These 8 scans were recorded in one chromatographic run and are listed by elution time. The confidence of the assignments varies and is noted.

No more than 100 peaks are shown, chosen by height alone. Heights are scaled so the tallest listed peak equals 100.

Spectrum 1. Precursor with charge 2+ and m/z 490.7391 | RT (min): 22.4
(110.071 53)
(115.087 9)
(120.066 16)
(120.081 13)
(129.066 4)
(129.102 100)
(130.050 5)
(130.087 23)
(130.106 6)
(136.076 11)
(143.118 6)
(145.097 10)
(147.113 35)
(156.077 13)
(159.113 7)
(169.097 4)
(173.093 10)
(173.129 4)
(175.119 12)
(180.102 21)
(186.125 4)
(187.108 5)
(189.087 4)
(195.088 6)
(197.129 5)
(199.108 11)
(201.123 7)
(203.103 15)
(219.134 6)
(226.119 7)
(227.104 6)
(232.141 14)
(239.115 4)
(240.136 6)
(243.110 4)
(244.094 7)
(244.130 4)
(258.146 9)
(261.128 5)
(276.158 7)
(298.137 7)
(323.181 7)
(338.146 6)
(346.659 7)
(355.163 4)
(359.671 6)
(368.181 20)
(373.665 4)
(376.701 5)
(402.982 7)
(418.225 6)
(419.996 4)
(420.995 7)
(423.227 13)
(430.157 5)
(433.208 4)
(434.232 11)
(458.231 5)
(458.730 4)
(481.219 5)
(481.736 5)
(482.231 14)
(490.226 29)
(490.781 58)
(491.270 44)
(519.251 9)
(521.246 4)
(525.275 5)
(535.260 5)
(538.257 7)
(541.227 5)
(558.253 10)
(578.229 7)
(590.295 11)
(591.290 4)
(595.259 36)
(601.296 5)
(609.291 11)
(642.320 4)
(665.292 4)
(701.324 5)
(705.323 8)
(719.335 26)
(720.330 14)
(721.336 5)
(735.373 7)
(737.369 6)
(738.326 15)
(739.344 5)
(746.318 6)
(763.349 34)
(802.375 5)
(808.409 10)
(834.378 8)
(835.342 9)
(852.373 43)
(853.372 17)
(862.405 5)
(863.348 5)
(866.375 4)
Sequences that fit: {"KNEADFEK": "99%"}
Chemical formula: C42H65N11O16; Monoisotopic mass: 979.4611 Da; Order not shown by the fragments: none
Ion assignments: F immonium at 120.081, y1-H2O+ at 129.102, y1-NH3+ at 130.087, y1-H2O+ isotope at 130.106, y1+ at 147.113, b2-NH3+ at 226.119, y2-H2O+ at 258.146, y2+ at 276.158, b3-NH3+ at 355.163, y3+ at 423.227, internal NEAD at 430.157, p-H2O++ at 481.736, p-NH3++ at 482.231, y4+ at 538.257, b5-NH3+ at 541.227, b5+ at 558.253, y5-H2O+ at 591.290, y5+ at 609.291, b6+ at 705.323, y6+ at 738.326, b7+ at 834.378, y7-NH3+ at 835.342, y7+ at 852.373, y7+ isotope at 853.372

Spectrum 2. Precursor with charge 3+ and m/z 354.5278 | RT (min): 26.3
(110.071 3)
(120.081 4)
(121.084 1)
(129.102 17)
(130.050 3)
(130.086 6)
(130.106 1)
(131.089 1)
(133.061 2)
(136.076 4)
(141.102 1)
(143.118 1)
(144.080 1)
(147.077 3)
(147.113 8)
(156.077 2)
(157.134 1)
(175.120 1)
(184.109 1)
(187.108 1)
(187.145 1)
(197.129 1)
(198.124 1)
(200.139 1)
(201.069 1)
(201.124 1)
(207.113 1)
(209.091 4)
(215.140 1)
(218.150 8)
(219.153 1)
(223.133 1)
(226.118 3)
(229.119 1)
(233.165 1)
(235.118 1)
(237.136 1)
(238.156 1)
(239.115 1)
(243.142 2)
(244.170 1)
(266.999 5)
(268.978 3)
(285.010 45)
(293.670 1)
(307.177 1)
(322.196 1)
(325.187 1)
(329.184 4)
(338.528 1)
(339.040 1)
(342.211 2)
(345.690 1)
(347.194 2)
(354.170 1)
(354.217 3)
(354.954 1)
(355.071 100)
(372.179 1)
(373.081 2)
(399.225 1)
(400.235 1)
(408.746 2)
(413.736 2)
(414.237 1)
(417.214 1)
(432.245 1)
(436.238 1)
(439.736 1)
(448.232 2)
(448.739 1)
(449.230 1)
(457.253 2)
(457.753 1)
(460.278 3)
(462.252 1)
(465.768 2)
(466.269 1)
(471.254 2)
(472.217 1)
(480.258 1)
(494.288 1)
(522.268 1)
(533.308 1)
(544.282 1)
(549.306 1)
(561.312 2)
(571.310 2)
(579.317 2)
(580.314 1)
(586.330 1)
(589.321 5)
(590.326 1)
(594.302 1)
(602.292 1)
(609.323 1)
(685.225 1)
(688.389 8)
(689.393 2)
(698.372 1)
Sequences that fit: {"MNKVELEAK": "99%"}
Chemical formula: C45H80N12O15S; Monoisotopic mass: 1060.5587 Da; Order not shown by the fragments: none
Ion assignments: y1-H2O+ at 129.102, y1-NH3+ at 130.086, y1-H2O+ isotope at 130.106, y1-NH3+ isotope at 131.089, y1+ at 147.113, y2-H2O+ at 200.139, y2-NH3+ at 201.124, y2+ at 218.150, y2+ isotope at 219.153, y3-H2O+ at 329.184, y3+ at 347.194, internal ELE at 372.179, y7-NH3++ at 400.235, y7++ at 408.746, y8-NH3++ at 457.253, y8-NH3++ isotope at 457.753, y4+ at 460.278, y8++ at 465.768, y8++ isotope at 466.269, internal NKVE at 471.254, y5-H2O+ at 571.310, y5+ at 589.321, y5+ isotope at 590.326, b5+ at 602.292, y6+ at 688.389, y6+ isotope at 689.393

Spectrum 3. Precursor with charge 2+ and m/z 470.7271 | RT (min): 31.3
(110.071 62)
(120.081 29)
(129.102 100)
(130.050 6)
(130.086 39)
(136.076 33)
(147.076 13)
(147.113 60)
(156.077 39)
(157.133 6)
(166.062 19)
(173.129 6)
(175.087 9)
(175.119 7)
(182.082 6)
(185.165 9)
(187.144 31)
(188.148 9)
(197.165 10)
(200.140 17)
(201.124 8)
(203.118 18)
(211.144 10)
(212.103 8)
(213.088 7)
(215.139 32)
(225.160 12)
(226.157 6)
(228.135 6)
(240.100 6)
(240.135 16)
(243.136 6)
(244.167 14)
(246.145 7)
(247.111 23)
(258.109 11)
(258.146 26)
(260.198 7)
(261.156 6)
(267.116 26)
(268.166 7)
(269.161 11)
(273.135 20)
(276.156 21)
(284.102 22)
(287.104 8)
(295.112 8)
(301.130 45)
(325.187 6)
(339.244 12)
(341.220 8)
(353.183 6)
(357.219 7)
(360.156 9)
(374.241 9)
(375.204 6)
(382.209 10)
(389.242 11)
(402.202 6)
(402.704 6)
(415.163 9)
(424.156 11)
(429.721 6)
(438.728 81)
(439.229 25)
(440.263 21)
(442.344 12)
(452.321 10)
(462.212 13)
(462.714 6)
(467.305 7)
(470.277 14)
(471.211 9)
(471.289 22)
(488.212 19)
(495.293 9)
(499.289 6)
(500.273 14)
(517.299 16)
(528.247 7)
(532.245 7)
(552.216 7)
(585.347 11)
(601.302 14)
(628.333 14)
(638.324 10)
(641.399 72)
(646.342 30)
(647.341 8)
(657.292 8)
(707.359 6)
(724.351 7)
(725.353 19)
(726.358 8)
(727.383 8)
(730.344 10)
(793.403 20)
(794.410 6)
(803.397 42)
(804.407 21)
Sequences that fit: {"M(ox)FEQIEK": "99%"}
Chemical formula: C41H65N9O14S; Monoisotopic mass: 939.4372 Da; Order not shown by the fragments: none
Ion assignments: F immonium at 120.081, y1-H2O+ at 129.102, y1-NH3+ at 130.086, y1+ at 147.113, y2-H2O+ at 258.146, a2+ at 267.116, y2+ at 276.156, b2+ at 295.112, b3-CH4SO+ at 360.156, y3+ at 389.242, b3+ at 424.156, p-CH4SO++ at 438.728, p-CH4SO++ isotope at 439.229, p-NH3++ at 462.212, p-NH3++ isotope at 462.714, b4-CH4SO+ at 488.212, y4-H2O+ at 499.289, y4-NH3+ at 500.273, y4+ at 517.299, b4+ at 552.216, b5-CH4SO+ at 601.302, y5-H2O+ at 628.333, y5+ at 646.342, y5+ isotope at 647.341, b6-CH4SO+ at 730.344, y6+ at 793.403, y6+ isotope at 794.410

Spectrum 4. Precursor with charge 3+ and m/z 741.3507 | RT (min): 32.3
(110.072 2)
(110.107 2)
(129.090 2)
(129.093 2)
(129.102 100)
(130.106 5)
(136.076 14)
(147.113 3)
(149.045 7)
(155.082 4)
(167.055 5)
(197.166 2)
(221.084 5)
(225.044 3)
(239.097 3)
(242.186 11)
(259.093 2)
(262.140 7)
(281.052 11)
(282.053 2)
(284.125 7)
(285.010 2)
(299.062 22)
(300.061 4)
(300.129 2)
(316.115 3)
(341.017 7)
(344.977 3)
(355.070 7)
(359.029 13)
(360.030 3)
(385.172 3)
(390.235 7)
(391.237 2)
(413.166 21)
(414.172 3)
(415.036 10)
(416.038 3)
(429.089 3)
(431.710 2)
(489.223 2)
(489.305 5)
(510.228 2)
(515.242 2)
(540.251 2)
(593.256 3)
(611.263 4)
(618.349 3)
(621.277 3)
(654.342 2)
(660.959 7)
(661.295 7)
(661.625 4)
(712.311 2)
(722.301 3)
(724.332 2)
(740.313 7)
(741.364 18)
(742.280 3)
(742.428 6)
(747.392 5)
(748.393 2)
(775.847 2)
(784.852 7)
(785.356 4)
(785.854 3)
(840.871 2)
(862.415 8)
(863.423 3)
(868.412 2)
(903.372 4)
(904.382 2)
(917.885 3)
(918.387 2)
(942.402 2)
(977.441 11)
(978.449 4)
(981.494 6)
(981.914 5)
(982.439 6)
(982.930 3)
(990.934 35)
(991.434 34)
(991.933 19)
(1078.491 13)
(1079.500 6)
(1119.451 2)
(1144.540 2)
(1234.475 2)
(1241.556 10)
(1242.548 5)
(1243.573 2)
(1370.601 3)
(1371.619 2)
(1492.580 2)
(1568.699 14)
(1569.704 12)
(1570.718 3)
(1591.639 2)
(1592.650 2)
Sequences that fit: {"LKPGEEPTEYTDDEEVKDK": "99%"}
Chemical formula: C95H148N22O39; Monoisotopic mass: 2221.0274 Da; Order not shown by the fragments: L1-K2, G4-E6, P7-T8
Ion assignments: y1-H2O+ at 129.102, y1-H2O+ isotope at 130.106, Y immonium at 136.076, y1+ at 147.113, b2+ at 242.186, y2+ at 262.140, internal PGE at 284.125, internal GEE at 316.115, y3+ at 390.235, y3+ isotope at 391.237, internal PGEE at 413.166, internal PGEE isotope at 414.172, y7++ at 431.710, y8++ at 489.223, y4+ at 489.305, internal PGEEPT at 611.263, y5+ at 618.349, y10++ at 621.277, b6+ at 654.342, y17+++ at 660.959, y17+++ isotope at 661.295, y17+++ 2nd isotope at 661.625, y6+ at 747.392, y6+ isotope at 748.393, y13-H2O++ at 775.847, y13++ at 784.852, y13++ isotope at 785.356, y13++ 2nd isotope at 785.854, y14-NH3++ at 840.871, y7+ at 862.415, y7+ isotope at 863.423, y16++ at 942.402, y8+ at 977.441, y8+ isotope at 978.449, b9+ at 981.494, y17-H2O++ at 981.914, y17++ at 990.934, y17++ isotope at 991.434, y17++ 2nd isotope at 991.933, y9+ at 1078.491, y9+ isotope at 1079.500, b10+ at 1144.540, y10+ at 1241.556, y11+ at 1370.601, y13+ at 1568.699, y13+ isotope at 1569.704, y13+ 2nd isotope at 1570.718

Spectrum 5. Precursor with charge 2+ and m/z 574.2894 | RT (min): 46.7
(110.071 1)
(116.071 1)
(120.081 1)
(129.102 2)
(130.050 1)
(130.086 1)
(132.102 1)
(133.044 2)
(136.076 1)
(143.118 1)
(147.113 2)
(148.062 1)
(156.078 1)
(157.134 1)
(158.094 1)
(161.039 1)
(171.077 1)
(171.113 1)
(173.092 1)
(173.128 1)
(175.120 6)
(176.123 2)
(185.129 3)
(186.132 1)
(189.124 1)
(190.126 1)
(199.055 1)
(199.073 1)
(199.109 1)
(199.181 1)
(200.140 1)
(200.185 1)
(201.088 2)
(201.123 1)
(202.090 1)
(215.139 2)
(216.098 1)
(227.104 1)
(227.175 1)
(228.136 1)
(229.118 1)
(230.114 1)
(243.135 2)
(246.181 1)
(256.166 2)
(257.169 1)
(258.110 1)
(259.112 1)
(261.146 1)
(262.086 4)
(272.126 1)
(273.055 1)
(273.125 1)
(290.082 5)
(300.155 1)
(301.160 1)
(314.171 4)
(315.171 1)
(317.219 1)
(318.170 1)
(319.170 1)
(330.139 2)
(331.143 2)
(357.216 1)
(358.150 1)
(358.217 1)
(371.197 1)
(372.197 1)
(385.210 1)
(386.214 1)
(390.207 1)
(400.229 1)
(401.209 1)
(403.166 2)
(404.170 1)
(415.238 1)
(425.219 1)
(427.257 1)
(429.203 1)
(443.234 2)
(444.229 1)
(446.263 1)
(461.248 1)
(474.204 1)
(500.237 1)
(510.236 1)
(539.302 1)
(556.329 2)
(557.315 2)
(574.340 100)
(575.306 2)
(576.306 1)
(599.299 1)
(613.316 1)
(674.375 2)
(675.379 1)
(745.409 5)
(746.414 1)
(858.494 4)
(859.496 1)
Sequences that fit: {"C(cam)EIAVEEAVK": "99%"}
Chemical formula: C48H82N12O18S; Monoisotopic mass: 1146.5591 Da; Order not shown by the fragments: C1-E2, V5-E6
Ion assignments: y1-H2O+ at 129.102, y1-NH3+ at 130.086, a1+ at 133.044, y1+ at 147.113, y2+ at 246.181, a2+ at 262.086, b2+ at 290.082, internal AVE at 300.155, internal EIA at 314.171, internal EIA isotope at 315.171, y3+ at 317.219, b3+ at 403.166, b3+ isotope at 404.170, internal AVEE at 429.203, y4+ at 446.263, b4+ at 474.204, y6+ at 674.375, y6+ isotope at 675.379, y7+ at 745.409, y7+ isotope at 746.414, y8+ at 858.494, y8+ isotope at 859.496

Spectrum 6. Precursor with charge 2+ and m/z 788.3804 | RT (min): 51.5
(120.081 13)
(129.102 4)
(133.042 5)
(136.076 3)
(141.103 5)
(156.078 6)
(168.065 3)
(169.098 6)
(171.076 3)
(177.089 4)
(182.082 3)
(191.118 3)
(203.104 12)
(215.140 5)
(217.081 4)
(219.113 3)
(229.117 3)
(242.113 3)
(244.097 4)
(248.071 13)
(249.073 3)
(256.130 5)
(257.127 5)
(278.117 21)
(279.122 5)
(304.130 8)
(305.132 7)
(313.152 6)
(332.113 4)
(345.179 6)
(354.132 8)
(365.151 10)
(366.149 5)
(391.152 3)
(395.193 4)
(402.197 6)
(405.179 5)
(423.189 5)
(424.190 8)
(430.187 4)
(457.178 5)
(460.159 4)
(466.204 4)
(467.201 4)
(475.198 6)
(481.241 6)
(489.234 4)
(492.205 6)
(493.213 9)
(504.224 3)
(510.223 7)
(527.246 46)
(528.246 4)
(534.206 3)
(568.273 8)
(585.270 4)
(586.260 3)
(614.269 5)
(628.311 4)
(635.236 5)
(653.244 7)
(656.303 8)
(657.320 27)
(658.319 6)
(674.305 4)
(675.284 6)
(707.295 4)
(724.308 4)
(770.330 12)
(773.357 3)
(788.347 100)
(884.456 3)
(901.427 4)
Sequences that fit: {"LTSSDTSVGAPASGPASA": "90%"}
Chemical formula: C64H106N18O28; Monoisotopic mass: 1574.7424 Da; Order not shown by the fragments: L1-T2, S3-D5, T6-S7, V8-A10, P11-A12, P15-A16, S17-A18
Ion assignments: y2+ at 177.089, b2+ at 215.140, y4+ at 345.179, y5+ at 402.197, y6+ at 489.234, b5+ at 504.224, y8+ at 657.320, y8+ isotope at 658.319, b7-H2O+ at 674.305, b8-H2O+ at 773.357, y11+ at 884.456, b10-H2O+ at 901.427

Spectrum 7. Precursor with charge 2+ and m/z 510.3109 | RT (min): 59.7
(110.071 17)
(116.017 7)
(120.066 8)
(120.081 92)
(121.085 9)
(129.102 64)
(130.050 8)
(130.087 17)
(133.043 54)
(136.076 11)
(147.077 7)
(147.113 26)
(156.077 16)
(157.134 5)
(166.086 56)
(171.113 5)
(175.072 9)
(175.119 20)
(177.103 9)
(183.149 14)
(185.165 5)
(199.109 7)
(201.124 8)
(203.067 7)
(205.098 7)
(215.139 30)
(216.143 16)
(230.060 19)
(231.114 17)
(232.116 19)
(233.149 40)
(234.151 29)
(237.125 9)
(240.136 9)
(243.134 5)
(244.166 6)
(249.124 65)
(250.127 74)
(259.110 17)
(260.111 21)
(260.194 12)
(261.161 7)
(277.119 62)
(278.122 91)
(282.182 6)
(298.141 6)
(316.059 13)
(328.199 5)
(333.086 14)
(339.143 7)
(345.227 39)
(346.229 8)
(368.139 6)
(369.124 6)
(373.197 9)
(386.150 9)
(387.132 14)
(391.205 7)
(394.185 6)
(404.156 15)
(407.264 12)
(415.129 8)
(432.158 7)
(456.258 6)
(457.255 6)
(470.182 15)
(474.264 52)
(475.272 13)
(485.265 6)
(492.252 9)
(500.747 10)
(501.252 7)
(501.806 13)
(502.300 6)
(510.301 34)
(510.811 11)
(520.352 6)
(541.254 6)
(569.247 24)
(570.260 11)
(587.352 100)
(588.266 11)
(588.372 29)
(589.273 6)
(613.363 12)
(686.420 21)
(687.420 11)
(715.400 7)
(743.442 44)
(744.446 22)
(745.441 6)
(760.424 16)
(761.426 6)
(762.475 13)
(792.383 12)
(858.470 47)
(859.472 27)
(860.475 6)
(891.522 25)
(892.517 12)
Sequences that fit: {"KEELIFLK": "55%", "KEELLFLK": "30%"}
Leucine and isoleucine cannot be told apart here.
Ion assignments, taking the likeliest candidate: F immonium at 120.081, F immonium isotope at 121.085, y1-H2O+ at 129.102, y1-NH3+ at 130.087, y1+ at 147.113, b2-H2O+ at 240.136, y2+ at 260.194, y3+ at 407.264, p-NH3++ at 501.806, y4+ at 520.352, b5+ at 613.363, b6+ at 760.424, b6+ isotope at 761.426, y6+ at 762.475, y7+ at 891.522, y7+ isotope at 892.517

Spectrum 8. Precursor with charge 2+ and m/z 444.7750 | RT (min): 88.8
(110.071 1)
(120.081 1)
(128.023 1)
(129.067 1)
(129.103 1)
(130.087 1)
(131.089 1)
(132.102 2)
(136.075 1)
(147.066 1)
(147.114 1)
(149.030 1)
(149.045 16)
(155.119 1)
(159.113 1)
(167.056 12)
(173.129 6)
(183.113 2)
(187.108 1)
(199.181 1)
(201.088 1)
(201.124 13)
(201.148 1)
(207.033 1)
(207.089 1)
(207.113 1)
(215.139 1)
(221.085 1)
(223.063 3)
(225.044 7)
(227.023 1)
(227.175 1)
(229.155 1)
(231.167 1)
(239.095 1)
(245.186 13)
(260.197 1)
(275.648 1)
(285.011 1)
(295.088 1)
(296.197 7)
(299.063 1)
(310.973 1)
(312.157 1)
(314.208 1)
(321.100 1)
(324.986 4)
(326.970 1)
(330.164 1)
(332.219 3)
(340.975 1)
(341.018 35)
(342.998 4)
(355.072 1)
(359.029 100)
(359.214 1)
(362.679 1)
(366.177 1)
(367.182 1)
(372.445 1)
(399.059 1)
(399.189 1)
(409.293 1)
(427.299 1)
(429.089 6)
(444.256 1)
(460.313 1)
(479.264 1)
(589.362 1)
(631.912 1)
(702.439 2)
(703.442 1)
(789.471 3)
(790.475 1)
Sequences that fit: {"VSLESILK": "75%"}
Ion assignments: y1-H2O+ at 129.103, y1-NH3+ at 130.087, y1+ at 147.114, a2+ at 159.113, b2+ at 187.108, y2+ at 260.197, y4+ at 460.313, y5+ at 589.362, y6+ at 702.439, y6+ isotope at 703.442, y7+ at 789.471, y7+ isotope at 790.475

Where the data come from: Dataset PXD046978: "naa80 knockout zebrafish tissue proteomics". In terms of species, the sample is from Danio rerio. Sample details: material: gut; genotype: wild type. The protease here was trypsin. Data were collected with HCD fragmentation on Orbitrap Exploris 480.